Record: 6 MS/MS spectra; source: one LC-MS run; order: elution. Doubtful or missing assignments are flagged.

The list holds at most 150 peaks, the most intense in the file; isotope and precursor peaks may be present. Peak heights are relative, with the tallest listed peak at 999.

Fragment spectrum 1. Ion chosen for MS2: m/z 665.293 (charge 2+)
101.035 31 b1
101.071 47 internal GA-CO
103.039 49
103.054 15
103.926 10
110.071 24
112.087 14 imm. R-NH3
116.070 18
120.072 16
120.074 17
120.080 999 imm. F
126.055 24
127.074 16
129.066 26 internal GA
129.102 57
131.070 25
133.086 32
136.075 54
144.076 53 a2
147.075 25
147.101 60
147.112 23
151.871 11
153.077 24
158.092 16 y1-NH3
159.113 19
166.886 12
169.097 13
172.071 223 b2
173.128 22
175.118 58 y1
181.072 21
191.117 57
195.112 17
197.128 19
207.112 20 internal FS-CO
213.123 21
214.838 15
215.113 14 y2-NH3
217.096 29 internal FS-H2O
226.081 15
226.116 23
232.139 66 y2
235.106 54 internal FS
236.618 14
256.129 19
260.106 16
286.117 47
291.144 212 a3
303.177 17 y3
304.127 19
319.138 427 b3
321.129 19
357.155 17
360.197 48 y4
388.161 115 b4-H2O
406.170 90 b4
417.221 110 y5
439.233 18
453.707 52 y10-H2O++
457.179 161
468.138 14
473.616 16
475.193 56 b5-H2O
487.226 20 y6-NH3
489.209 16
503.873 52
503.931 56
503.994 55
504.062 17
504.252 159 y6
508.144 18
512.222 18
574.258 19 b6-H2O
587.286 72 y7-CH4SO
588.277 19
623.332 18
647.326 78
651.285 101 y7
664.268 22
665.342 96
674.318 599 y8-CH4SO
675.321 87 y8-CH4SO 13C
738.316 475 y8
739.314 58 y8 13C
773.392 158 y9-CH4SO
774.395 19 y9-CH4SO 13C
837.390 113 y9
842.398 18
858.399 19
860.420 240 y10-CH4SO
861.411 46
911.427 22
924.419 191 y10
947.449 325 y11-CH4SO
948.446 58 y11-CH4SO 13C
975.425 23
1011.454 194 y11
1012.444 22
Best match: (+43.01)-GAFSSVSM(+15.99)SGGAGR
Chance of being right: 0.90
Mods: carbamylation on the N-terminus and oxidation on M8
Calculated mass: 1328.5779 Da
Protein match: Keratin, type II cytoskeletal 4 (KRT4, P19013)
Location: 28-41
Protein's organism: Homo sapiens
Residues the ladder does not order: none

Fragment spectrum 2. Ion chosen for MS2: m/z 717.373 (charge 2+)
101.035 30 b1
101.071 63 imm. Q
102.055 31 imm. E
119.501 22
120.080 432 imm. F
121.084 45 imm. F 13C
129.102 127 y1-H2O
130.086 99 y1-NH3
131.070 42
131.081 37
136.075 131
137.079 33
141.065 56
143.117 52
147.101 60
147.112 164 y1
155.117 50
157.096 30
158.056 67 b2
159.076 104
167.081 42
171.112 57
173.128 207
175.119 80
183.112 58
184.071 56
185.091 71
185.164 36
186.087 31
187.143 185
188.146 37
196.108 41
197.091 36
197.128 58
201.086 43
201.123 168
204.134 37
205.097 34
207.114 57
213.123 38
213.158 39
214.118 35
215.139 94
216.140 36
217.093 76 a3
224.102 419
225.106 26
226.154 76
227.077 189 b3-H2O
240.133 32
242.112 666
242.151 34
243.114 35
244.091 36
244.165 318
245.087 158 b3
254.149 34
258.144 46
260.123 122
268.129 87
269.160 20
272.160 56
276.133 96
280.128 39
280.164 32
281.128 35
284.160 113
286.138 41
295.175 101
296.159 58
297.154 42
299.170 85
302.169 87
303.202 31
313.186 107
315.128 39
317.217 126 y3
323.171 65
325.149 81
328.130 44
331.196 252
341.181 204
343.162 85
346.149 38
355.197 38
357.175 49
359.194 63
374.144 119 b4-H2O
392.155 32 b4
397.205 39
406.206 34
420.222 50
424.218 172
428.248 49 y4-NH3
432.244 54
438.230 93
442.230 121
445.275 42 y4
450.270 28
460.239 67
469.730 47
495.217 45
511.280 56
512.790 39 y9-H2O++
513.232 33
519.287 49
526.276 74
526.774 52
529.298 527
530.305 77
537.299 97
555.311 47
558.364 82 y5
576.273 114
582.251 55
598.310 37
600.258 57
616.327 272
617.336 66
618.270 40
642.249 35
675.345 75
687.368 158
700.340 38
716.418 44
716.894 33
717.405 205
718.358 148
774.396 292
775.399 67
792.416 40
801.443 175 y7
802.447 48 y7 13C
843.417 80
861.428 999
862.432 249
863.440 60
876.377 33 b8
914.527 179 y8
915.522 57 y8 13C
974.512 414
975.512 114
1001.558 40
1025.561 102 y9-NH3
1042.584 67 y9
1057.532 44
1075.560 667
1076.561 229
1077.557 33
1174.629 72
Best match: (+43.01)-GGSFQLNELQGLK
Chance of being right: 0.85
Mods: carbamylation on the N-terminus
Calculated mass: 1432.7310 Da
Protein match: Lactotransferrin (LTF, P02788)
Location: 120-132
Protein's organism: Homo sapiens
Residues the ladder does not order: N7-E8, G11-L12

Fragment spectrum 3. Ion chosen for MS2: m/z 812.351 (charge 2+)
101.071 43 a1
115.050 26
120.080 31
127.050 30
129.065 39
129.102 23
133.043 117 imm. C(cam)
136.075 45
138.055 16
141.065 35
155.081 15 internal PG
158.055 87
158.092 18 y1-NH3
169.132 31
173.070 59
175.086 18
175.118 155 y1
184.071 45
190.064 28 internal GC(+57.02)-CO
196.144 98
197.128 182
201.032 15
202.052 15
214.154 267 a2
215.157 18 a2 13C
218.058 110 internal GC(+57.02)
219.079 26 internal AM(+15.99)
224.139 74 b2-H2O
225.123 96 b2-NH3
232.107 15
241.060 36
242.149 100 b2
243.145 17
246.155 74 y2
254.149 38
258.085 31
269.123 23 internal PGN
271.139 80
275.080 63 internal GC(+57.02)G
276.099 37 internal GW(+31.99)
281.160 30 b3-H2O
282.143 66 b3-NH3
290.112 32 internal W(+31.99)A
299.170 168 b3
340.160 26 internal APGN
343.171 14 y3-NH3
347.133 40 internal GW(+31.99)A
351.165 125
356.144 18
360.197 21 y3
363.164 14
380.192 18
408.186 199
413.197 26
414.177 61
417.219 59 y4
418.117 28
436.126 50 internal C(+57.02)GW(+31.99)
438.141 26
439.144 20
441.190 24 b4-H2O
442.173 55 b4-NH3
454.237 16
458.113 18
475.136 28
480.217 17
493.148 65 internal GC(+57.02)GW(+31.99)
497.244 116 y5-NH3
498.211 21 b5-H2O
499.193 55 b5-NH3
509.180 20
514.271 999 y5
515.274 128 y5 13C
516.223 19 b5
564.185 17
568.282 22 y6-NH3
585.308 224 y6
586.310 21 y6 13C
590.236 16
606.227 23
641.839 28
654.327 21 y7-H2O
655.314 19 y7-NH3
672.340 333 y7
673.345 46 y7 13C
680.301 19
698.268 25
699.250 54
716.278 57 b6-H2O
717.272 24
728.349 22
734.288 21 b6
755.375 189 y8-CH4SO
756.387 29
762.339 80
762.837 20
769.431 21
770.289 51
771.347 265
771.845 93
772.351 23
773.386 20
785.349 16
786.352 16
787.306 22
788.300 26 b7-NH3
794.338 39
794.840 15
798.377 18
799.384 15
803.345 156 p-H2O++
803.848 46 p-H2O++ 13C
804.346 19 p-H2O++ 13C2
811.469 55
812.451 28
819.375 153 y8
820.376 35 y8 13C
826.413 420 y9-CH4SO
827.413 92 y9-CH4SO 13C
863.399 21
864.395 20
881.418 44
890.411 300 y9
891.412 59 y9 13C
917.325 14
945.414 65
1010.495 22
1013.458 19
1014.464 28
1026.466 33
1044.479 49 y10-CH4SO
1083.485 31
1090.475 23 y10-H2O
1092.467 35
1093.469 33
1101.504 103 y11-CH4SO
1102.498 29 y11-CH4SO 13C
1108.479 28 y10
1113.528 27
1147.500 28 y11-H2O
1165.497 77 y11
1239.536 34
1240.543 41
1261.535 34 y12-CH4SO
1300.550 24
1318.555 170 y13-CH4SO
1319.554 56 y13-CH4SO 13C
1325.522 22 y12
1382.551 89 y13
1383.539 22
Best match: QLGC(+57.02)GW(+31.99)AM(+15.99)SAPGNAR
Chance of being right: 0.90
Mods: carbamidomethylation on C4, dioxidation on W6 and oxidation on M8
Calculated mass: 1622.6930 Da
Protein match: Scavenger receptor cysteine-rich domain-containing protein DMBT1 (DMBT1, Q9UGM3)
Protein's organism: Homo sapiens
Residues the ladder does not order: Q1-L2

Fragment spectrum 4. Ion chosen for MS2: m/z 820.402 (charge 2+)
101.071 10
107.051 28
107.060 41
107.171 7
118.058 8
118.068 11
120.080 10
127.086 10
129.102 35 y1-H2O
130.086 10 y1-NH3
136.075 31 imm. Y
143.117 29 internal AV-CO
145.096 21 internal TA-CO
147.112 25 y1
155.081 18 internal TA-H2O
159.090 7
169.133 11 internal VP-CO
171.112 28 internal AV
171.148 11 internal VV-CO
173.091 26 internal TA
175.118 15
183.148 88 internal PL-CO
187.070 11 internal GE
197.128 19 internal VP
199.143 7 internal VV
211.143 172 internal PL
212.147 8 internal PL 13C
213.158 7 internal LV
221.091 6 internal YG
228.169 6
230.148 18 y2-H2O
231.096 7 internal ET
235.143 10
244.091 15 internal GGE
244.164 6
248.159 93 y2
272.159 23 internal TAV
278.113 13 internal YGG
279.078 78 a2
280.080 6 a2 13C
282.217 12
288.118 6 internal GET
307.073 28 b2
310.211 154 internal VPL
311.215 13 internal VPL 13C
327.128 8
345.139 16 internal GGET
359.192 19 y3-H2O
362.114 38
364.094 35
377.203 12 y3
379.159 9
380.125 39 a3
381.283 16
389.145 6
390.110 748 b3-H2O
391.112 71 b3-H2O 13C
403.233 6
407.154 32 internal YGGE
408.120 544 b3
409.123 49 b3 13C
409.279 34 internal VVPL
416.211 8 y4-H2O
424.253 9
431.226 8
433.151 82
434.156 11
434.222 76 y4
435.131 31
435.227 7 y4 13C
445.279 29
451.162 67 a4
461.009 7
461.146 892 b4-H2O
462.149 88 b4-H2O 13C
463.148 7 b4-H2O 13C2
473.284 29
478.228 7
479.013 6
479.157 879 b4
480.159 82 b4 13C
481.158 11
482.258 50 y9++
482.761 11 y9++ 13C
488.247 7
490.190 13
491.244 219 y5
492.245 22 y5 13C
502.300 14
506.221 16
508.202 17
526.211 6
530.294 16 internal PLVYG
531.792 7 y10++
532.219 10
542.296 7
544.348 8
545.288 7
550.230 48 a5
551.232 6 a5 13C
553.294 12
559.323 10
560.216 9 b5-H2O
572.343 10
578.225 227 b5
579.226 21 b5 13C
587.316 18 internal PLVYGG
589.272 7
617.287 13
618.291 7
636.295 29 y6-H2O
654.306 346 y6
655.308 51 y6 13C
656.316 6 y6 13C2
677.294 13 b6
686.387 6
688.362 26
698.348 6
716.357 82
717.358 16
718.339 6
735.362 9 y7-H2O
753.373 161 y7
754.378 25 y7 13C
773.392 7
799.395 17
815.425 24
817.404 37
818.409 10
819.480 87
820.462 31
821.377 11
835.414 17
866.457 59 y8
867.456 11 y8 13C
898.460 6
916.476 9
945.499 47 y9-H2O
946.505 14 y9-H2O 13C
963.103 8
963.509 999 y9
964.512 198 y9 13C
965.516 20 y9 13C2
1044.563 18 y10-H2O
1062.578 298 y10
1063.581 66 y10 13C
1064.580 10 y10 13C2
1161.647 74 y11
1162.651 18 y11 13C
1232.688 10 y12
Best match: C(+39.99)YTAVVPLVYGGETK
Chance of being right: 0.75

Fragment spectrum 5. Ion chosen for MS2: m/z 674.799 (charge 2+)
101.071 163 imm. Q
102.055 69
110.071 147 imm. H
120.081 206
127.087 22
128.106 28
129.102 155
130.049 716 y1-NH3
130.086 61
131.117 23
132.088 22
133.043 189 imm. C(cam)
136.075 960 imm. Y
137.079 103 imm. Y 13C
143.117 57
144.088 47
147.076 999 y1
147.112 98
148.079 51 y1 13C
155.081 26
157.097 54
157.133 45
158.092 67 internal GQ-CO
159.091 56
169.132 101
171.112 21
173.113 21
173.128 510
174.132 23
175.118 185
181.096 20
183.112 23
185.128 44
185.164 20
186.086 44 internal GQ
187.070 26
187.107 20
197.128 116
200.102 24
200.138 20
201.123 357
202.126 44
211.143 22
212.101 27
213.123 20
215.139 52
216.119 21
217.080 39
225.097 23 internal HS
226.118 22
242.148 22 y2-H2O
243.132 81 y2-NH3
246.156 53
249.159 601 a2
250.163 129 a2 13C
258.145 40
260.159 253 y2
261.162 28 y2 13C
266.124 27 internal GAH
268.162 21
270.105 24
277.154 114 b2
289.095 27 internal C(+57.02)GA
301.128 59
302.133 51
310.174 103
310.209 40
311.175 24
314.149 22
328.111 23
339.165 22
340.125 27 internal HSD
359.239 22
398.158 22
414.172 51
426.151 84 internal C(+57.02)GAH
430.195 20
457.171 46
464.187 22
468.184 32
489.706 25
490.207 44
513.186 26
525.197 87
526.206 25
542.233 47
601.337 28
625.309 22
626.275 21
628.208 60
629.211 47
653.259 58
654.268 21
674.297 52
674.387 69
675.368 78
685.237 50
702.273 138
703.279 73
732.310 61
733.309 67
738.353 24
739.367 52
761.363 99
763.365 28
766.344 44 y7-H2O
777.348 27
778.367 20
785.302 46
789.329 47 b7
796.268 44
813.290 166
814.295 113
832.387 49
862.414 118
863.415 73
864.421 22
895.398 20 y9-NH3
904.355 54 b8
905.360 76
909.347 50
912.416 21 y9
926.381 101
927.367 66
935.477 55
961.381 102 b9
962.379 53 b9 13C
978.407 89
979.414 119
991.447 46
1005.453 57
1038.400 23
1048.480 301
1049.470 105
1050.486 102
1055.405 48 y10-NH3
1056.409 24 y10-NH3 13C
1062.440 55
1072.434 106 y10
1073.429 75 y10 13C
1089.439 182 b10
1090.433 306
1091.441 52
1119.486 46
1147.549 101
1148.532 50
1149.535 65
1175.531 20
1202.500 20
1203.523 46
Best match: YLC(+57.02)GAHSDGQLQ
Chance of being right: 0.98
Mods: carbamidomethylation on C3
Calculated mass: 1347.5877 Da
Protein match: Polymeric immunoglobulin receptor (PIGR, P01833)
Location: 323-334
Protein's organism: Homo sapiens
Residues the ladder does not order: Y1-L2, G4-S7

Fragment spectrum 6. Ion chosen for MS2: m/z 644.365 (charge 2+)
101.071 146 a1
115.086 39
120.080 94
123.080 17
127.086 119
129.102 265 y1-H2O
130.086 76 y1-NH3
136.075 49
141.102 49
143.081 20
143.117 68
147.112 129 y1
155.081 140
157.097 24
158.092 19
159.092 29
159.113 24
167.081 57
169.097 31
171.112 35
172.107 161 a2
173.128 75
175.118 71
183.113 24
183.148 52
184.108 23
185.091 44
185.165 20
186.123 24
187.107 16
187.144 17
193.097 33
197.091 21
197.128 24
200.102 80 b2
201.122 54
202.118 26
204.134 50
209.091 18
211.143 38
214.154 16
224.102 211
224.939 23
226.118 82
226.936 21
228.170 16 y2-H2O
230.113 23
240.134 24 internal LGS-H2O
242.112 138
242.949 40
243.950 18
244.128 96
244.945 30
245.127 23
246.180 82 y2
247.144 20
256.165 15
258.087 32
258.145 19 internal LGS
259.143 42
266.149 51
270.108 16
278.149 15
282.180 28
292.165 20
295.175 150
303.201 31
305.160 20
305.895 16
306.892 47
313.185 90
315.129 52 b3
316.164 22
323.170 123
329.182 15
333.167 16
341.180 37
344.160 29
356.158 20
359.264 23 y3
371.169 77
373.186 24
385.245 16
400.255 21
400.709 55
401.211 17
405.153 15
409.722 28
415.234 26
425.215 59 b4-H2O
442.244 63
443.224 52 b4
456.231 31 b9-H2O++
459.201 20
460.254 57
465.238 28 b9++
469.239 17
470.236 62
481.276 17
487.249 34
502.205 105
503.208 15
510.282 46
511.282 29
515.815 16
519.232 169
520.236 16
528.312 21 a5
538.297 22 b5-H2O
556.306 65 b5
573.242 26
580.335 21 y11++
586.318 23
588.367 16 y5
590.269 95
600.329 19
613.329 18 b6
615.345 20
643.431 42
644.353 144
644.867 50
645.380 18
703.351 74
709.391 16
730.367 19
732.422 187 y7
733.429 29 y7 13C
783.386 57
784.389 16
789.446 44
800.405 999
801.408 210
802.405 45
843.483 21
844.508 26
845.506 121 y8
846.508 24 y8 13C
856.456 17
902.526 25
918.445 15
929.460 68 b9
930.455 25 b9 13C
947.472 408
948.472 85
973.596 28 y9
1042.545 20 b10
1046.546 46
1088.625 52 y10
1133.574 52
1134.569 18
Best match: (+57.02)-AADKLGSTQIVK
Chance of being right: 0.85
Mods: carbamidomethylation on the N-terminus
Calculated mass: 1286.7194 Da
Protein match: BPI fold-containing family B member 1 (BPIFB1, Q8TDL5)
Location: 328-339
Protein's organism: Homo sapiens
Residues the ladder does not order: T8-Q9

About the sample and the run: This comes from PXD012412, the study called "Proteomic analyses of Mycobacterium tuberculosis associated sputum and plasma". The study covers Mycobacterium tuberculosis and Homo sapiens. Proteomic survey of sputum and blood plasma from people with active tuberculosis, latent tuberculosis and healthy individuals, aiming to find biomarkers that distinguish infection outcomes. The sample: extract: FASP tryptic digest. Proteins were cut into peptides with trypsin. The mass spectrometer used was Q Exactive, with HCD as the fragmentation method.